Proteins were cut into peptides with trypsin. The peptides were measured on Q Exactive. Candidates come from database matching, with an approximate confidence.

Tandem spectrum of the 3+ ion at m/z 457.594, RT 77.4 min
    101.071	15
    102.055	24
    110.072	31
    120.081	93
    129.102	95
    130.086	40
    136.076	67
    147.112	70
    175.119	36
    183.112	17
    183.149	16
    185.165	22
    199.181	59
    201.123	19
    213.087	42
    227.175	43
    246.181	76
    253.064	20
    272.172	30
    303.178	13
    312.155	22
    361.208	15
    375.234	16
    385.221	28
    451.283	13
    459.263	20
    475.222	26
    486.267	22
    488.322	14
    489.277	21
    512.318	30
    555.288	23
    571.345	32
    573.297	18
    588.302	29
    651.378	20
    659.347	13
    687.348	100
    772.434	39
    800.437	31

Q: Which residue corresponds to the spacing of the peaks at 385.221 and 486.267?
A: It works out to 101.046, which fits threonine (T) (residue mass 101.048).

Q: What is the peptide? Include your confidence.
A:
- RVETSNILPDVK (99%)

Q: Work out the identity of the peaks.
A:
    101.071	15 ?
    102.055	24 imm. E
    110.072	31 ?
    120.081	93 b(2)-NH3++
    129.102	95 y(1)-H2O
    130.086	40 y(1)-NH3
    136.076	67 ?
    147.112	70 y(1)
    175.119	36 ?
    183.112	17 ?
    183.149	16 ?
    185.165	22 ?
    199.181	59 internal IL-CO
    201.123	19 ?
    213.087	42 internal PD
    227.175	43 internal IL
    246.181	76 y(2)
    253.064	20 ?
    272.172	30 ?
    303.178	13 ?
    312.155	22 internal PDV
    361.208	15 y(3)
    375.234	16 ?
    385.221	28 b(3)
    451.283	13 ?
    459.263	20 ?
    475.222	26 ?
    486.267	22 b(4)
    488.322	14 ?
    489.277	21 ?
    512.318	30 ?
    555.288	23 b(5)-H2O
    571.345	32 y(5)
    573.297	18 b(5)
    588.302	29 ?
    651.378	20 ?
    659.347	13 a(6)
    687.348	100 b(6)
    772.434	39 ?
    800.437	31 ?

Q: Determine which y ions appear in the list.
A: y1, y2, y3 and y5.

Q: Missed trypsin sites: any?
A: It contains 1, located after R1.